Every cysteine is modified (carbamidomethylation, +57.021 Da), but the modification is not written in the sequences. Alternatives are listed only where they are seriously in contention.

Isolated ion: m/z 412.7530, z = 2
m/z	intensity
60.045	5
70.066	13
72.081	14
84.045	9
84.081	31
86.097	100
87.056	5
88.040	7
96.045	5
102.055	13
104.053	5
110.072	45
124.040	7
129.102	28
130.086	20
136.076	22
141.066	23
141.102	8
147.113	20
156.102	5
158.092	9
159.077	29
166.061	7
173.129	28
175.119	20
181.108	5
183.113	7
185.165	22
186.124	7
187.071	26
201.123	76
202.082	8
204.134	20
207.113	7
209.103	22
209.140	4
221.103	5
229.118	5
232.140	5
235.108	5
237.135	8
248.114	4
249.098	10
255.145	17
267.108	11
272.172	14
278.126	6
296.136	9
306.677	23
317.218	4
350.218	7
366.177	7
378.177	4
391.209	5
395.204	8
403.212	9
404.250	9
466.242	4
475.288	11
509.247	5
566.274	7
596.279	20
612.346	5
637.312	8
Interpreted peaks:
- 60.05: Imm-S
- 72.08: Imm-V
- 84.08: Imm-K-NH3
- 86.10: Imm-L/I
- 110.07: Imm-H
- 129.10: y1-H2O
- 130.09: y1-NH3
- 147.11: y1
- 185.17: a2
- 186.12: y2-H2O
- 204.13: y2
- 278.13: int HAS-H2O
- 296.14: int HAS
- 306.68: y6(2+)
- 317.22: y3
- 350.22: b3
- 395.20: int VHAS
- 404.25: y4
- 475.29: y5
- 612.35: y6
Shortlist:
1) IVHASIGK (confidence 0.99)
Mods: none | Elemental formula: C37H65N11O10 | Backbone bonds with an ion: 6 of 7 | Protein match: Large ribosomal subunit protein uL1 (rplA, P66091) | Taxon: Staphylococcus aureus | Neutral mass: 823.491 Da | Residues whose order the peaks leave open: I1-V2

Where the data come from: Species sampled: Staphylococcus aureus. Sample conditions: strain: SA191REV (sequence type 239); material: cells; medium: LB. Digestion: trypsin. The mass spectrometer used for acquisition was Q Exactive HF.